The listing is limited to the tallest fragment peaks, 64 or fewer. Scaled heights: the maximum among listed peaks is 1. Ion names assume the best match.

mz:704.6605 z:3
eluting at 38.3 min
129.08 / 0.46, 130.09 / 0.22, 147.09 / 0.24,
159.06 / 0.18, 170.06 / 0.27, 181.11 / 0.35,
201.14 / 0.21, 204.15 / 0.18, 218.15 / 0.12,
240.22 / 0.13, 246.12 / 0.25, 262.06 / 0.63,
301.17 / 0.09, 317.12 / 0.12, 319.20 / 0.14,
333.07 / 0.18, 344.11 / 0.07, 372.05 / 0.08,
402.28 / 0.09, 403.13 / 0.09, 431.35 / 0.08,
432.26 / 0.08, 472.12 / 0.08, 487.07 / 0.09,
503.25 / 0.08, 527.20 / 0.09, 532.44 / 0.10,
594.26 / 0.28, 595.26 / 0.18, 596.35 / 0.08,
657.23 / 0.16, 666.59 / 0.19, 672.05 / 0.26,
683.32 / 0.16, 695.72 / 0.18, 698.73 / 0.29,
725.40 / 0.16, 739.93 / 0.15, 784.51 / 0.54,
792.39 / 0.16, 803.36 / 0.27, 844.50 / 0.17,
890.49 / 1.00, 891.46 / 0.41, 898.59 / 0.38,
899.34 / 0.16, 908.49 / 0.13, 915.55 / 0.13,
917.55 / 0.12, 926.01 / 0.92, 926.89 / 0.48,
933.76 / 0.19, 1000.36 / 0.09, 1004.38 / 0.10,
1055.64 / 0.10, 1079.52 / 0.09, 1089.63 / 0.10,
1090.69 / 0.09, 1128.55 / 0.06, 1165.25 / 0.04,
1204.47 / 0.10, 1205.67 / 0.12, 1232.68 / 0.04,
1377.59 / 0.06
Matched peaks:
y1 +K 147.09
y3 +QK 403.13
y4 +E 532.44
y7 +NMM 908.49
y8 +F 1055.64
y12(2+) 784.51
y14(2+) +PD 890.49
y15(2+) +A 926.01
b2 +NM[+15.9949] 262.06
b3 +A 333.07
b8(2+) 472.12
b10 +DF 1204.47
b12(2+) +NM 725.40
y1-18 129.08
b5-18 527.20
precursor-18(3+) 698.73
Peptide call: NM[+15.9949]APDLRQDFNMMEQKK, probability 0.99
Mass error: -0.1 ppm
Share of listed intensity explained: 40%
Protein: Alpha-adducin (Add1, Q9QYC0)
Location: 40-56

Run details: Source organism: Mus musculus. Sample details: strain: Swiss; material: brain synaptic membrane fraction; time: postnatal day 15; extract: co-immunoprecipitation, on-bead tryptic digest. Proteins were subjected to digestion with trypsin. Setup: Orbitrap Fusion, HCD. Expect fragment mass errors of up to 0.5 m/z.